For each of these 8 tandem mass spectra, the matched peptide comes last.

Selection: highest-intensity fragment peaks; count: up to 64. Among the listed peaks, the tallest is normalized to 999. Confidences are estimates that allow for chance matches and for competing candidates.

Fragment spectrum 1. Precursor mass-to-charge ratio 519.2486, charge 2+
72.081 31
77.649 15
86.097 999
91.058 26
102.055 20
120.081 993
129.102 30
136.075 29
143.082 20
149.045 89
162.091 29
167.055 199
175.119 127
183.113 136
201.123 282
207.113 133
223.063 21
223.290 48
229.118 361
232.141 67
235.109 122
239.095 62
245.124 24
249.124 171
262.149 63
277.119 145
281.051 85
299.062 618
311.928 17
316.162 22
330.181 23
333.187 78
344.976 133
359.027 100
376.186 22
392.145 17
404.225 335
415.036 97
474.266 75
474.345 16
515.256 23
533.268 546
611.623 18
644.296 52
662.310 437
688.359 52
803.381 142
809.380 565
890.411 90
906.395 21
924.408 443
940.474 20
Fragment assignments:
mz,ion
86.097,Imm-L/I
102.055,Imm-E
120.081,Imm-F
143.082,int AA
175.119,y1
201.123,a2
229.118,b2
245.124,y2-NH3
249.124,int FE-CO
262.149,y2
277.119,int FE
316.162,y3-NH3
333.187,y3
376.186,b3
392.145,int DFE
404.225,y4
515.256,y5-H2O
533.268,y5
644.296,y6-H2O
662.310,y6
809.380,y7
906.395,y8-H2O
924.408,y8
Proposed sequence: IDFEEAASR
Confidence in the match: firm, 99%

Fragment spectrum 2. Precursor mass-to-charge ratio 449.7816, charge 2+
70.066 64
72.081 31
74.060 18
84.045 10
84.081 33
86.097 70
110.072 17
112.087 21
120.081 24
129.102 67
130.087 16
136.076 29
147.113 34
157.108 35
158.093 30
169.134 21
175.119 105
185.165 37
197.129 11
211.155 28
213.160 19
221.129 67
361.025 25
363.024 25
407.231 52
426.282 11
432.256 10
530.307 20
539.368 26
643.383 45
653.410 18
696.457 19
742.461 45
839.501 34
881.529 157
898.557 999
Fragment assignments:
mz,ion
72.081,Imm-V
86.097,Imm-L/I
112.087,Imm-R-NH3
157.108,y1-H2O
158.093,y1-NH3
175.119,y1
426.282,b4
530.307,y5
539.368,b5
643.383,y6
653.410,b6
742.461,y7
898.557,parent
Proposed sequence: RVIGINAR
Confidence in the match: firm, 99%

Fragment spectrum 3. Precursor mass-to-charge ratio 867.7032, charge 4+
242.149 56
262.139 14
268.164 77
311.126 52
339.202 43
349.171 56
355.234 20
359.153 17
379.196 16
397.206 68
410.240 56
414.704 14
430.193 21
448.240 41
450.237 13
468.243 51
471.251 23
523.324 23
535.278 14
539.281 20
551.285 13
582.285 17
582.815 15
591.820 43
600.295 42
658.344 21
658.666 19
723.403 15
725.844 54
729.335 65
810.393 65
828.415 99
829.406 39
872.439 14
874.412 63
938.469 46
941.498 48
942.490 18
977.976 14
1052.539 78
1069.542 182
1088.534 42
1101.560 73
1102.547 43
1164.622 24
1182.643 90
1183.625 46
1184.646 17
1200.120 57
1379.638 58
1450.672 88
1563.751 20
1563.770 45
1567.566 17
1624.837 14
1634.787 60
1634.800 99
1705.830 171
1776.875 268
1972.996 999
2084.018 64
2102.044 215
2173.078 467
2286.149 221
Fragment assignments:
mz,ion
242.149,int LQ
262.139,y2
268.164,int PVA
339.202,int PVAA
349.171,y3
355.234,int LQL
359.153,b4
397.206,int AEPV
410.240,int PVAAA
430.193,b5
448.240,y4
523.324,int PVAAAL
551.285,y10++
582.285,b7-H2O
600.295,b7
658.344,y19+++
725.844,y13++
729.335,b8
810.393,b9-H2O
828.415,b9
874.412,y8
938.469,y18++
941.498,b10
1052.539,b11-NH3
1069.542,b11
1101.560,y10
1164.622,b12-H2O
1182.643,b12
1200.120,y23++
1379.638,y12
1450.672,y13
1563.770,y14
1634.800,y15
1705.830,y16
1776.875,y17
1972.996,y19
2084.018,y20-H2O
2102.044,y20
2173.078,y21
2286.149,y22
Proposed sequence: AATDAGLEVLQLIAEPVAAALAYDARPEAEVSDK
Confidence in the match: firm, 99%

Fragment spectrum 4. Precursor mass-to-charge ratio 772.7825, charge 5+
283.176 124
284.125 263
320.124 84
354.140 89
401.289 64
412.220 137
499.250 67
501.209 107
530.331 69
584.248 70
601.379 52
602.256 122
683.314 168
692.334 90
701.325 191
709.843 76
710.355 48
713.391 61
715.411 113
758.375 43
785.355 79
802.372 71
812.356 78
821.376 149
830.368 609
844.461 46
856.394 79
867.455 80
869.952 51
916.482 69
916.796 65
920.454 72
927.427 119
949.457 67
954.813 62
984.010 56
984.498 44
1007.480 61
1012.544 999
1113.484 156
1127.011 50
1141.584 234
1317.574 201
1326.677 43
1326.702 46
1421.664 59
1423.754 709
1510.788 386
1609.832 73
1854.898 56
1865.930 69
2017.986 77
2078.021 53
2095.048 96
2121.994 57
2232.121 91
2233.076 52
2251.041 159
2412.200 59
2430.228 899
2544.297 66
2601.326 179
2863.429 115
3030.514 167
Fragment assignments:
mz,ion
283.176,int PGK
284.125,int PAD
320.124,int DFG
354.140,b3
401.289,y3
412.220,int PGKE
501.209,b4
530.331,y4
584.248,b5-H2O
602.256,b5
683.314,b6-H2O
692.334,int PTHQLD
701.325,b6
715.411,y6
802.372,a7
812.356,b7-H2O
830.368,b7
867.455,y24+++
869.952,y16++
927.427,b8
954.813,y26+++
984.010,y18++
1012.544,y9
1113.484,b10
1141.584,y10
1317.574,b12
1326.702,y12
1423.754,y13
1510.788,y14
2121.994,b19
2232.121,y20
2251.041,b20
2412.200,y22-H2O
2430.228,y22
3030.514,y28
Proposed sequence: TDHFTVEPADFGLPTHQLDEVSPGKEPAENAEILR
Confidence in the match: firm, 99%

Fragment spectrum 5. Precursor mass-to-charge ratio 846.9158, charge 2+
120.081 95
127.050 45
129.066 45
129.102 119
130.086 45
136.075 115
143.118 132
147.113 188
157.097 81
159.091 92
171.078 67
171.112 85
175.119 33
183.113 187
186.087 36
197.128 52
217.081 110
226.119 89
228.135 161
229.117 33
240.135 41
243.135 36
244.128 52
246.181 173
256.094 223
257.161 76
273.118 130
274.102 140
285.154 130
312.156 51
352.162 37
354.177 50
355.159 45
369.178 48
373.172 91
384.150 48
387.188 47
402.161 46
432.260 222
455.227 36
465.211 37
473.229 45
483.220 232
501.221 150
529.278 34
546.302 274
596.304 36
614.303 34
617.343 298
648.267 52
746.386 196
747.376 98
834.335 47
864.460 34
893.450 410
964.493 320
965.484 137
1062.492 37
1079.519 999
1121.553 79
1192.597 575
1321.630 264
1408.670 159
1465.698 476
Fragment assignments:
mz,ion
120.081,Imm-F
129.066,b2
129.102,y1-H2O
130.086,y1-NH3
143.118,int AV-CO
147.113,y1
157.097,int VG
159.091,Imm-W
171.112,int AV
186.087,int AN
217.081,int SE
226.119,int VGS-H2O
228.135,b3
229.117,int ID
243.135,int EI
244.128,int VGS
246.181,y2
256.094,int GSE-H2O
257.161,a4
274.102,int GSE
285.154,b4
354.177,b5-H2O
373.172,int VGSE
387.188,int GSEI
432.260,y3
483.220,b6-H2O
501.221,b6
529.278,y4-NH3
546.302,y4
596.304,b7-H2O
614.303,b7
617.343,y5
746.386,y6
893.450,y7
964.493,y8
1062.492,y9-NH3
1079.519,y9
1192.597,y10
1321.630,y11
1408.670,y12
1465.698,y13
Proposed sequence: GAVGSEIDAFEANWVK
Confidence in the match: firm, 99%

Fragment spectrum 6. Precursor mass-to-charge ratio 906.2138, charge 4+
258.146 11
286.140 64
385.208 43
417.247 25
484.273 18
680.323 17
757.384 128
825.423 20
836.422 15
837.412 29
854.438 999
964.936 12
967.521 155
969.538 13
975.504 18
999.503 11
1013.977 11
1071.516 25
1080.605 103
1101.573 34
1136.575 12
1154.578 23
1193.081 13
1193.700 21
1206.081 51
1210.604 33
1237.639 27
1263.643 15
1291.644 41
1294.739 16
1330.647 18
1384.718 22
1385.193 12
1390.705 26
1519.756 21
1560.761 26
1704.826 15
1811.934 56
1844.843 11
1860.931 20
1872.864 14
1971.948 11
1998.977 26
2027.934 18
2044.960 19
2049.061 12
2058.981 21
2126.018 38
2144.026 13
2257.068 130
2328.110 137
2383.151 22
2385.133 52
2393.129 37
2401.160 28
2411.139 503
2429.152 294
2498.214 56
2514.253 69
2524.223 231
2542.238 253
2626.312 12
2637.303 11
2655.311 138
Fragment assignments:
mz,ion
258.146,a3
286.140,b3
385.208,b4
417.247,y3
484.273,b5
680.323,int PPQDLE
757.384,y6
825.423,b8
836.422,y7-H2O
837.412,y7-NH3
854.438,y7
967.521,y8
999.503,b19++
1071.516,b21++
1080.605,y9
1136.575,b11-H2O
1154.578,b11
1193.700,y10
1206.081,b24-H2O++
1263.643,a12
1291.644,b12
1294.739,y11
1384.718,b27++
1390.705,b13
1519.756,b14
1560.761,y29-H2O++
1704.826,b16
1860.931,b18
2257.068,b22
2328.110,b23
2401.160,a24
2411.139,b24-H2O
2429.152,b24
2514.253,a25
2524.223,b25-H2O
2542.238,b25
2637.303,b26-H2O
2655.311,b26
Proposed sequence: DGIVVGHFISEHVENAGVHSGDATLILPPQDLER
Confidence in the match: firm, 99%

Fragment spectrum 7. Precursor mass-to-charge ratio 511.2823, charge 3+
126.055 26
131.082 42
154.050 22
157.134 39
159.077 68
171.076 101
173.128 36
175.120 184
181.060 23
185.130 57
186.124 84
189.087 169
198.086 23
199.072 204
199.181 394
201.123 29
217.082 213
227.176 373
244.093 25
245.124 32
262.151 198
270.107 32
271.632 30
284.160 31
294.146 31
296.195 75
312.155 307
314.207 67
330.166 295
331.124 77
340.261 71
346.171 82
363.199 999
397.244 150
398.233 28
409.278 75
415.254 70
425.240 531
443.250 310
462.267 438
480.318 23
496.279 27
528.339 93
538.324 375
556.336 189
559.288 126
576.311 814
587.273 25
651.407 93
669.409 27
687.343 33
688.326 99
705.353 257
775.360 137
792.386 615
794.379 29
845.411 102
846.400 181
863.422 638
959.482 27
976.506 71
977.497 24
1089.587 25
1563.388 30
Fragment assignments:
mz,ion
131.082,int AS-CO
157.134,int IA-CO
159.077,int AS
173.128,int SI-CO
175.120,y1
185.130,int IA
189.087,a2
199.072,b2-H2O
199.181,int II-CO
201.123,int SI
217.082,b2
227.176,int II
244.093,int EN
245.124,y2-NH3
262.151,y2
296.195,int SII-H2O
312.155,b3-H2O
314.207,int SII
330.166,b3
331.124,int SEN
340.261,int IIL
346.171,y3-NH3
363.199,y3
415.254,a4
425.240,b4-H2O
443.250,b4
462.267,y4
528.339,a5
538.324,b5-H2O
556.336,b5
559.288,y5-NH3
576.311,y5
651.407,b6-H2O
687.343,y6-H2O
688.326,y6-NH3
705.353,y6
775.360,y7-NH3
792.386,y7
845.411,y8-H2O
846.400,y8-NH3
863.422,y8
959.482,y9-NH3
976.506,y9
1089.587,y10
Proposed sequence: ESIILIASENVTSR
Confidence in the match: firm, 99%

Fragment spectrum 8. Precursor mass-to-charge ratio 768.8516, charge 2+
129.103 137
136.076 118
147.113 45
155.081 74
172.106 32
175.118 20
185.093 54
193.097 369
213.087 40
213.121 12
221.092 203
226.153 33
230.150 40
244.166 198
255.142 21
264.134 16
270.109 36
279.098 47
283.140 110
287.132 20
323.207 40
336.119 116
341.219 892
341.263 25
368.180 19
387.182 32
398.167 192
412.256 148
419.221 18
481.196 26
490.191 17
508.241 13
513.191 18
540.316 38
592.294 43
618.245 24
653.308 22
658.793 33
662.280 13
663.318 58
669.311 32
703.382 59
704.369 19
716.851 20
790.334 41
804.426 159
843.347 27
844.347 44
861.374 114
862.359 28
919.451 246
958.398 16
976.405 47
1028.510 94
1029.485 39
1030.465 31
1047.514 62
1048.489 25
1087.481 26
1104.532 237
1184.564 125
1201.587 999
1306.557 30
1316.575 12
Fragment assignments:
mz,ion
129.103,y1-H2O
136.076,Imm-Y
147.113,y1
155.081,int PG
185.093,int DP-CO
193.097,a2
213.087,int DP
221.092,b2
244.166,y2
270.109,int DPG
279.098,int YD
283.140,int PGQ
323.207,y3-H2O
336.119,b3
341.219,y3
398.167,int DPGQ
412.256,y4
490.191,b5
540.316,y5
592.294,y11-H2O++
662.280,int PGQDTY
703.382,y6
804.426,y7
919.451,y8
1047.514,y9
1104.532,y10
1184.564,y11-NH3
1201.587,y11
Proposed sequence: GYDPGQDTYQAPPK
Confidence in the match: firm, 99%

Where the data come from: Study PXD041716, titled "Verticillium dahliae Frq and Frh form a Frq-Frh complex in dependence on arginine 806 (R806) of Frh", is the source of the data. Organism: Verticillium dahliae JR2. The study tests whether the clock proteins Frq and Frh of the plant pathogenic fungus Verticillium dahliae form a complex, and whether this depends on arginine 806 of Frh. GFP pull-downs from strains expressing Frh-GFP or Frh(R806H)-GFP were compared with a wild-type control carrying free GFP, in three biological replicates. Mycelia grown 2 days in simulated xylem medium in light; GFP-trap pull-down; chloroform-methanol extraction; trypsin digestion with RapiGest; StageTip cleanup; LC-MS/MS on Q Exactive HF (HCD); MaxQuant/Perseus label-free analysis. The proteins were cleaved with trypsin. The instrument in this experiment was Q Exactive HF. Processing: isotope clusters collapsed and converted to charge 1; other peaks left as measured.